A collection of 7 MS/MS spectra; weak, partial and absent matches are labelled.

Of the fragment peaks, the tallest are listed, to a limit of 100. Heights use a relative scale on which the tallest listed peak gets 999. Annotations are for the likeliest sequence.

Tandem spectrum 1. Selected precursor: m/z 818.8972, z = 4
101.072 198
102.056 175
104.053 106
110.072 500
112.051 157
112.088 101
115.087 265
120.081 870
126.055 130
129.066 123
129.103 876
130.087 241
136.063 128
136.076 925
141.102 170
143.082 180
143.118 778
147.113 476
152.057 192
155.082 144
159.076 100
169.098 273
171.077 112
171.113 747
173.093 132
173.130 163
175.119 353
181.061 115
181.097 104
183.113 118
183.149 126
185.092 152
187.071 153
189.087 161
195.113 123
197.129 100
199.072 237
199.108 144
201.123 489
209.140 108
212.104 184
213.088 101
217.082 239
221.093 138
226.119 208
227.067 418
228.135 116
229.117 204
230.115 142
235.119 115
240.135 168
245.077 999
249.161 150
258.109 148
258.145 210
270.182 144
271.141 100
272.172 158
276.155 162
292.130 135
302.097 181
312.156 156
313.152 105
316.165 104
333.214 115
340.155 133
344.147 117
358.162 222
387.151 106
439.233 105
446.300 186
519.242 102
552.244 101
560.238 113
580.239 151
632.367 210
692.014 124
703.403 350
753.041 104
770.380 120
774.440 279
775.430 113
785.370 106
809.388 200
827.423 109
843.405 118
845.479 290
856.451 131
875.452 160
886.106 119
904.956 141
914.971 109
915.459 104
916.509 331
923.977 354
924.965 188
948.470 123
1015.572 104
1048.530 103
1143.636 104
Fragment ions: 147.113 is y1 +K, 333.214 is y3 +SV, 446.300 is y4 +L, 632.367 is y6 +AD, 703.403 is y7 +A, 774.440 is y8 +A, 845.479 is y9 +A, 916.509 is y10 +A, 1015.572 is y11 +V, 1143.636 is y13 +GA, 189.087 is b2 +ST, 129.103 is y1-H2O, 130.087 is y1-NH3, 171.077 is b2-H2O, 258.109 is b3-H2O, 387.151 is b4-H2O, 102.056 is imm(E), 120.081 is imm(F)
Possible identities:
1. STSEST[Phospho]PTPTTPAFAATATSAAGAVAAAAADLSVK (30%)
2. STSESTPT[Phospho]PTTPAFAATATSAAGAVAAAAADLSVK (20%)
3. STSESTPTPTT[Phospho]PAFAATATSAAGAVAAAAADLSVK (15%)
4. STS[Phospho]ESTPTPTTPAFAATATSAAGAVAAAAADLSVK (10%)

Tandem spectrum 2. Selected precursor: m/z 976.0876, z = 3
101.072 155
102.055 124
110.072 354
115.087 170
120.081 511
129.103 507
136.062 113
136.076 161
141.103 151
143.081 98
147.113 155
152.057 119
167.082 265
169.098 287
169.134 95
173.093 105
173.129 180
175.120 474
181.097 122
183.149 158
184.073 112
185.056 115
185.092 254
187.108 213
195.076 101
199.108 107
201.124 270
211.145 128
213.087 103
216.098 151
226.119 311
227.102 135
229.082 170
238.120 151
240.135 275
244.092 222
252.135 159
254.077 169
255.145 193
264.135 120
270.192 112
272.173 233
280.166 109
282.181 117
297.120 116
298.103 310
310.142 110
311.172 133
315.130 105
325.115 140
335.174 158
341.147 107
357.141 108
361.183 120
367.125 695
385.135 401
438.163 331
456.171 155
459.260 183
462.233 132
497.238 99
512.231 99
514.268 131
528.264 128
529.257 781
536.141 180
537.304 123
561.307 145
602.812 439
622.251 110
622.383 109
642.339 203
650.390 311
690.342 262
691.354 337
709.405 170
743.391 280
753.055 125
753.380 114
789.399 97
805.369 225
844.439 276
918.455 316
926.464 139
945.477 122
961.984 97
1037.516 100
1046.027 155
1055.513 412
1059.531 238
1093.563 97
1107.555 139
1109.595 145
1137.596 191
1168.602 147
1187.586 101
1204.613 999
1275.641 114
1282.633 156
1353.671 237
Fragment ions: 175.120 is y1 +R, 361.183 is y3 +GE, 181.097 is y3 2+, 462.233 is y4 +T, 690.342 is y6 +EV, 805.369 is y7 +D, 918.455 is y8 +L, 1055.513 is y9 +H, 528.264 is y9 2+, 1168.602 is y10 +L, 1282.633 is y11 +N, 1353.671 is y12 +A, 926.464 is y17 2+, 961.984 is y18 2+ +A, 1046.027 is y20 2+ +PA, 229.082 is b2 +[Acetyl]-AD, 789.399 is y14-NH3 2+, 298.103 is b3-H3PO4, 385.135 is b4-H3PO4, 456.171 is b5-H3PO4, 536.141 is b5-H2O, 240.135 is internal PAA, 311.172 is internal PAAA, 315.130 is internal ADQ, 497.238 is internal PAAAAD, 101.072 is imm(Q), 102.055 is imm(E), 110.072 is imm(H)
Possible identities:
1. [Acetyl]-ADS[Phospho]SATT[Phospho]PAAAADQLANLHLDEVTGER (80%)
2. [Acetyl]-ADSS[Phospho]ATT[Phospho]PAAAADQLANLHLDEVTGER (10%)
3. [Acetyl]-ADS[Phospho]SAT[Phospho]TPAAAADQLANLHLDEVTGER (5%)
Protein match: lysine--tRNA ligase (NCU04020, Q1K609) | Location: 2-28

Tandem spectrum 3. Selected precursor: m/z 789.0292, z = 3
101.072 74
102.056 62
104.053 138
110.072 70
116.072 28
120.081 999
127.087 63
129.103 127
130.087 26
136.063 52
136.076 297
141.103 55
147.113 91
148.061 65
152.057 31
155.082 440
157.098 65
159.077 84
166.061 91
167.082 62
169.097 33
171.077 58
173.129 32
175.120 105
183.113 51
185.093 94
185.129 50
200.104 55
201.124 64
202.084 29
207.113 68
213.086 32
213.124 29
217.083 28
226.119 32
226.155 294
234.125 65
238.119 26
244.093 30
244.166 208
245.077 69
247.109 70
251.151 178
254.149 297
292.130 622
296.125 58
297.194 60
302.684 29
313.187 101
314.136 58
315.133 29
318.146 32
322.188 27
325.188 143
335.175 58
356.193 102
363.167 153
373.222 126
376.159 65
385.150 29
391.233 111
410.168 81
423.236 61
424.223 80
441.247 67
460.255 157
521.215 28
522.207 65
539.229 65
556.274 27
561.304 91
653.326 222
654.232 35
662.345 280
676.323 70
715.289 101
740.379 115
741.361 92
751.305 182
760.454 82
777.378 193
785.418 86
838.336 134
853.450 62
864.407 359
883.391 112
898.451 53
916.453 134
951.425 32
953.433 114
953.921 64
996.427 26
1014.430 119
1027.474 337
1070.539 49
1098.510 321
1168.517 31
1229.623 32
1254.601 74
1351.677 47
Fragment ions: 175.120 is y1 +R, 373.222 is y3 +PT, 460.255 is y4 +S, 561.304 is y5 +T, 662.345 is y6 +T, 777.378 is y7 +D, 864.407 is y8 +S, 1027.474 is y9 +Y, 1098.510 is y10 +A, 1254.601 is y12 +GV, 676.323 is y13 2+ +P, 883.391 is b9, 1014.430 is b10 +M, 1168.517 is b12 +PG, 953.433 is b19 2+, 356.193 is y3-NH3, 183.113 is b2-NH3, 785.418 is b9-H3PO4, 916.453 is b10-H3PO4, 996.427 is b10-H2O, 1070.539 is b12-H3PO4, 202.084 is internal SGG, 254.149 is internal PGV, 325.188 is internal PGVA, 104.053 is imm(M), 136.076 is imm(Y)
Possible identities:
1. KAS[Phospho]TTISGGMPGVAYSDTTSPTR (30%)
2. KASTT[Phospho]ISGGMPGVAYSDTTSPTR (30%)
3. KASTTIS[Phospho]GGMPGVAYSDTTSPTR (20%)
4. KAST[Phospho]TISGGMPGVAYSDTTSPTR (20%)
Protein match: Uncharacterized protein (NCU01846, V5IPE0) | Location: 275-297

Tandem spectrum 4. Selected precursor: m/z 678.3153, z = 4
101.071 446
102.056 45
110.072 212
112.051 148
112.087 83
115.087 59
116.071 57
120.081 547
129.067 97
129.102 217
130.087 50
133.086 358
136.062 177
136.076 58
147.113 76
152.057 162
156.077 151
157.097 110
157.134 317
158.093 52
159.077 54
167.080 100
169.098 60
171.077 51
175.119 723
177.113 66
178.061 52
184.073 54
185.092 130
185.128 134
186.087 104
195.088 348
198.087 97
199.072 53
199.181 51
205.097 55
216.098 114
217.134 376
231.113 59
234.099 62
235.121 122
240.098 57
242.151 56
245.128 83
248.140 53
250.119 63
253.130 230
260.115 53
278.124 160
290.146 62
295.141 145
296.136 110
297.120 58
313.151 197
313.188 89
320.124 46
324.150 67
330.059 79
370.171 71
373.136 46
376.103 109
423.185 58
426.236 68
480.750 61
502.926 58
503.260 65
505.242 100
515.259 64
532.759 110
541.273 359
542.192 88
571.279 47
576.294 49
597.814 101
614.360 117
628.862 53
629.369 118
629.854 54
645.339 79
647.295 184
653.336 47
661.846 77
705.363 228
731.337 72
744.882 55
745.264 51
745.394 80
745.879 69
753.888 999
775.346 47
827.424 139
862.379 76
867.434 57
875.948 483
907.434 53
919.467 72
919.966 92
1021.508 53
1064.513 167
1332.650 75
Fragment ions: 175.119 is y1 +R, 290.146 is y2 +D, 505.242 is y4 +TN, 731.337 is y6 +PE, 541.273 is y9 2+ +PPR, 597.814 is y10 2+ +L, 661.846 is y11 2+ +Q, 705.363 is y12 2+ +S, 753.888 is y13 2+ +P, 502.926 is y13 3+, 827.424 is y14 2+ +F, 875.948 is y15 2+ +P, 919.467 is y16 2+ +S, 195.088 is b2 +GH, 376.103 is b3 +T[Phospho], 745.264 is b7, 373.136 is b7 2+, 158.093 is y1-NH3, 1064.513 is y9-NH3, 532.759 is y9-NH3 2+, 653.336 is y11-NH3 2+, 744.882 is y13-H2O 2+, 867.434 is y15-NH3 2+, 278.124 is b3-H3PO4, 260.115 is b6-H3PO4 2+, 647.295 is b7-H3PO4, 324.150 is b7-H3PO4 2+, 775.346 is b8-H3PO4, 862.379 is b9-H3PO4, 157.097 is internal PS-CO, 167.080 is internal PS-H2O, 185.092 is internal PS, 186.087 is internal GQ, 198.087 is internal QS-H2O, 216.098 is internal QS, 217.134 is internal PF-CO, 242.151 is internal QL, 245.128 is internal PF, 295.141 is internal QSP-H2O, 313.151 is internal QSP, 370.171 is internal PSGQ, 426.236 is internal PSQL, 101.071 is imm(Q), 102.056 is imm(E), 110.072 is imm(H), 112.087 is imm(R-NH3), 120.081 is imm(F), 503.260 is y13 3+ iso1, 919.966 is y16 2+ iso1
Possible identities:
1. GHT[Phospho]PSGQQSPFPSQLPPRPETNDR (70%)
2. GHTPS[Phospho]GQQSPFPSQLPPRPETNDR (25%)
Protein match: WW domain-containing protein (NCU01645, Q1K4Z5) | Location: 128-151

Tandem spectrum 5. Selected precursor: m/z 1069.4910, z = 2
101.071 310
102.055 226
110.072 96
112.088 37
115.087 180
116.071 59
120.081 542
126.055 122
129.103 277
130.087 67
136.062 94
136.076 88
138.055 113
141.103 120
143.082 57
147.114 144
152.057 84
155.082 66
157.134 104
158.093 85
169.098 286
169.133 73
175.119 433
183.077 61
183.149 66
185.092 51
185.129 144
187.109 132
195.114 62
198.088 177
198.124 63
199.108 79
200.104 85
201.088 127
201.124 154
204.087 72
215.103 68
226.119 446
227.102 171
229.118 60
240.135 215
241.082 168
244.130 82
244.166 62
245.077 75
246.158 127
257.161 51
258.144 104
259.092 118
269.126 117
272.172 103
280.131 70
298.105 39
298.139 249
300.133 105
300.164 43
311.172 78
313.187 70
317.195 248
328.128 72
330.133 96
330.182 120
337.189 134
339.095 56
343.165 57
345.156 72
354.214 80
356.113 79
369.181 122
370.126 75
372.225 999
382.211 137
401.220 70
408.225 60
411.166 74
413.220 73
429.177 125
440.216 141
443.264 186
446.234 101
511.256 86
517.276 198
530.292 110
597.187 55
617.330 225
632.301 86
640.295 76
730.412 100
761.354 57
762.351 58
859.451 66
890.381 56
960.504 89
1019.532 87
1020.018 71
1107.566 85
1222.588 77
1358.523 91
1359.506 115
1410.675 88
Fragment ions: 147.114 is y1 +K, 372.225 is y3 +PQ, 443.264 is y4 +A, 530.292 is y5 +S, 617.330 is y6 +S, 730.412 is y7 +L, 859.451 is y8 +E, 960.504 is y9 +T, 1107.566 is y10 +F, 1222.588 is y11 +D, 1410.675 is y13 +ST, 185.129 is b2 +LA, 313.187 is b3 +Q, 129.103 is y1-H2O, 130.087 is y1-NH3, 257.161 is y2-H2O, 258.144 is y2-NH3, 354.214 is y3-H2O, 382.211 is b4-H3PO4, 157.134 is a2, 343.165 is internal SSAP, 101.071 is imm(Q), 102.055 is imm(E), 120.081 is imm(F)
Possible identities:
1. LAQS[Phospho]FTSTDFTELSSAPQK (60%)
2. LAQSFT[Phospho]STDFTELSSAPQK (30%)
Protein match: RanBD1 domain-containing protein (NCU06644, Q1K6W4) | Location: 85-103

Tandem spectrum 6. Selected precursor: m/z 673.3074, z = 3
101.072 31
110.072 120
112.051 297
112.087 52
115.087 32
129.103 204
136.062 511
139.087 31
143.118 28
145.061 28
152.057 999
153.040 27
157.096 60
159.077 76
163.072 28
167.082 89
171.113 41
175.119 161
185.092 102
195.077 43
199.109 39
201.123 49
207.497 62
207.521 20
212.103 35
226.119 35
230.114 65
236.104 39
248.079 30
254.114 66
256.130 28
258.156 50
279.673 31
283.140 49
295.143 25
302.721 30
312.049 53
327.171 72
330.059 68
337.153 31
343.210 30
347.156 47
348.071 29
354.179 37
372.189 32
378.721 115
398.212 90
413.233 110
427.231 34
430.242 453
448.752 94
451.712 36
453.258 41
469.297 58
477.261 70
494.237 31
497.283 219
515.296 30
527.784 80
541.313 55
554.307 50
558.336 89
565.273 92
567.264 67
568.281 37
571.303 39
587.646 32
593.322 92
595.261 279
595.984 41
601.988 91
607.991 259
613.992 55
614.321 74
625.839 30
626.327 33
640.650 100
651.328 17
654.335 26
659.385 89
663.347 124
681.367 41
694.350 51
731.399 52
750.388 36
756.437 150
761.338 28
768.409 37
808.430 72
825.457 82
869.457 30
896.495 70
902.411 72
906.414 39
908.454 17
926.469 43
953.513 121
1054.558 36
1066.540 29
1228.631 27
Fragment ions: 175.119 is y1 +R, 430.242 is y4 +PSA, 558.336 is y5 +K, 279.673 is y5 2+, 659.385 is y6 +T, 756.437 is y7 +P, 378.721 is y7 2+, 258.156 is b2 +RT, 595.261 is b5 +S[Phospho]AV, 541.313 is y5-NH3, 825.457 is y8-H3PO4, 906.414 is y8-NH3, 413.233 is y8-H3PO4 2+, 896.495 is y9-H3PO4, 448.752 is y9-H3PO4 2+, 953.513 is y10-H3PO4, 477.261 is y10-H3PO4 2+, 1054.558 is y11-H3PO4, 527.784 is y11-H3PO4 2+, 571.303 is y12-H3PO4 2+, 1228.631 is y13-H3PO4, 663.347 is y14-H3PO4 2+, 398.212 is b4-H3PO4, 497.283 is b5-H3PO4, 681.367 is b7-H3PO4, 761.338 is b7-H2O, 926.469 is b10-H3PO4, 567.264 is a5, 640.650 is precursor-H3PO4 3+, 212.103 is internal TGA-H2O, 230.114 is internal TGA, 256.130 is internal PSA, 112.087 is imm(R-NH3)
Possible identities:
1. RTS[Phospho]AVPSSTGAS[Phospho]PTKPSAR (95%)
2. RT[Phospho]SAVPSSTGAS[Phospho]PTKPSAR (5%)
Theoretical neutral mass: 2016.9031 Da | Precursor mass error: -1.4 ppm | Protein match: ELK domain-containing protein (NCU04826, Q7S6K9) | Location: 190-208

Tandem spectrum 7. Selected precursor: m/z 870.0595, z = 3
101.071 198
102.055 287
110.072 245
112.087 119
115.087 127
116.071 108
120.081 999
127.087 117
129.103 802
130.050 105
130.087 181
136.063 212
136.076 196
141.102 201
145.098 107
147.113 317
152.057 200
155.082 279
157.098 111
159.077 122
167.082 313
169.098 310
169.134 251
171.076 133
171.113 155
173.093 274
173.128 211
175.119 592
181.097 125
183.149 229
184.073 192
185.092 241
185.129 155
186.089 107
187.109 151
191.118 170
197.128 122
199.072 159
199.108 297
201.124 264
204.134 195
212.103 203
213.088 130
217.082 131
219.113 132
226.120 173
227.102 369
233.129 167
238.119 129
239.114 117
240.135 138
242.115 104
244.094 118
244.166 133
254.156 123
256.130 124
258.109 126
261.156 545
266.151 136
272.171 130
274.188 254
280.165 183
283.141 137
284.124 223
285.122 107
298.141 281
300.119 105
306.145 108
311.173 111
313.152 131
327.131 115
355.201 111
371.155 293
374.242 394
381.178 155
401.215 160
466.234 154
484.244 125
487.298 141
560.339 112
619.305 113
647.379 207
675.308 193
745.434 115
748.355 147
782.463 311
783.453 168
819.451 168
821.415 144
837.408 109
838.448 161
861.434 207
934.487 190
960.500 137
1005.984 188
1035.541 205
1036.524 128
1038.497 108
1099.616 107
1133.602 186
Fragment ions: 147.113 is y1 +K, 204.134 is y2 +G, 261.156 is y3 +G, 374.242 is y4 +I, 560.339 is y6 +SV, 647.379 is y7 +S, 819.451 is y9 +AT, 934.487 is y10 +D, 1035.541 is y11 +T, 173.093 is b2 +AT, 129.103 is y1-H2O, 130.087 is y1-NH3, 187.109 is y2-NH3, 155.082 is b2-H2O, 284.124 is b3-H2O, 371.155 is b4-H2O, 484.244 is b5-H2O, 145.098 is a2, 837.408 is precursor-H3PO4 3+, 258.109 is internal AGE, 102.055 is imm(E), 120.081 is imm(F)
Possible identities:
1. ATESIAGESVANS[Phospho]EFTDATSSVIGGK (30%)
2. ATES[Phospho]IAGESVANSEFTDATSSVIGGK (30%)
3. ATESIAGES[Phospho]VANSEFTDATSSVIGGK (25%)
Protein match: Regulator of nonsense transcripts 1 homolog (2E4.130, Q9HEH1) | Location: 998-1023

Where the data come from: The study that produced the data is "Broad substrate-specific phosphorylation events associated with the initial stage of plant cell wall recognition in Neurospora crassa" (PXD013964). Origin (species): Neurospora crassa. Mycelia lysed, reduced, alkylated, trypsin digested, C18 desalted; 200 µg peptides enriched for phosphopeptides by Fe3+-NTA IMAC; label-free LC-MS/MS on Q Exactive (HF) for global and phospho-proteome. Proteins were digested with trypsin.